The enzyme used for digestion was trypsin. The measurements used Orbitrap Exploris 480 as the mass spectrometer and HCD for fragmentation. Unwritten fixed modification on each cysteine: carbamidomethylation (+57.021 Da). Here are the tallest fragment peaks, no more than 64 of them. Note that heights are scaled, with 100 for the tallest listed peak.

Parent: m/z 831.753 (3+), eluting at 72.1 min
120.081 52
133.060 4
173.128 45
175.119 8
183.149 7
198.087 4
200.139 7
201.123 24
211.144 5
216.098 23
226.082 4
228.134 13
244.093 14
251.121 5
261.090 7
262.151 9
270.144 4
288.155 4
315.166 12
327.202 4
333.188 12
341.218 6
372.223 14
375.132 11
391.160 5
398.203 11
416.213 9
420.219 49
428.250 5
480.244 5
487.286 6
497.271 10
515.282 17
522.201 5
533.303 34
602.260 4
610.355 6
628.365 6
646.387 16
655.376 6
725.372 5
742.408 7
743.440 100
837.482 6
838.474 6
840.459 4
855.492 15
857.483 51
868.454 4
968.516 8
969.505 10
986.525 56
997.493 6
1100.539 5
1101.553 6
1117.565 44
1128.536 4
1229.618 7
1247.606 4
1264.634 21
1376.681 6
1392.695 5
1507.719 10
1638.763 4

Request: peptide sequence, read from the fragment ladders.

Neutral mass 2492.237 Da (precursor m/z 831.753, 3+).

Starting from water plus a proton (19.018), the y series reads from the C-terminus:
y1 175.119: +156.101 = R
y2 262.151: +87.032 = S
y3 333.188: +71.037 = A
y4 420.219: +87.031 = S
y5 533.303: +113.084 = L/I
y6 646.387: +113.084 = L/I
y7 743.440: +97.053 = P
y8 857.483: +114.043 = N
y10 1117.565: +260.082 = possibly E + M
y11 1264.634: +147.069 = F
y12 1392.695: +128.061 = Q
y14 1638.763: +246.068 = possibly D + M
Spacing between the final y ion and MH+: 854.48 = a stretch that the mass alone does not identify

b ladder (N-terminus first), start = proton (1.007):
b2 201.123: +200.116 = possibly L/I + S, or T + V
b3 288.155: +87.032 = S
b4 416.213: +128.058 = Q
b5 515.282: +99.069 = V
b6 628.365: +113.083 = L/I
b7 742.408: +114.043 = N
b8 855.492: +113.084 = L/I
b9 986.525: +131.033 = M
b10 1101.553: +115.028 = D
b11 1229.618: +128.065 = Q
b12 1376.681: +147.063 = F
b13 1507.719: +131.038 = M

The complement of y 857.483 lies 129.05 from b 1507.719: E

Partial sequence: <gap 200.116>SQVLNLMDQFMENPLLSASR. Any L could be I.

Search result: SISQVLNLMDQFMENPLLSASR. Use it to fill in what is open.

200.116 Da is SI, whose residues add up to 200.116.
The whole peptide comes to 2492.240 Da, against 2492.237 measured.

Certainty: secure
Ions assigned: {"y7+": 743.44, "b9+": 986.53, "imm F": 120.08, "y8+": 857.48, "y4+": 420.22, "a2+": 173.13, "y10+": 1117.57, "y5+": 533.30, "b2+": 201.12, "int SQ": 216.10, "y11+": 1264.63, "b5+": 515.28, "y6+": 646.39, "b8+": 855.49, "y7++": 372.22, "int DQ": 244.09, "int QV": 228.13, "int SQV": 315.17, "y3+": 333.19, "int MDQ": 375.13, "b4-H2O+": 398.20, "b5-H2O+": 497.27, "b13+": 1507.72, "b9-NH3+": 969.51, "b4+": 416.21, "y2+": 262.15, "y1+": 175.12, "b9-H2O+": 968.52, "int PL-CO": 183.15, "b11+": 1229.62, "int ME": 261.09, "b7+": 742.41, "int QV-CO": 200.14, "b6+": 628.37, "b12+": 1376.68, "int QVL": 341.22, "b6-H2O+": 610.36, "b8-H2O+": 837.48, "b10+": 1101.55, "a5+": 487.29, "y10-NH3+": 1100.54, "int PL": 211.14, "int ISQV": 428.25, "int MDQF": 522.20, "int DQF": 391.16, "y12+": 1392.70, "y14+": 1638.76, "b3+": 288.16, "y8-NH3+": 840.46, "int VLN": 327.20, "y11-NH3+": 1247.61, "int SQ-H2O": 198.09, "b3-H2O+": 270.14}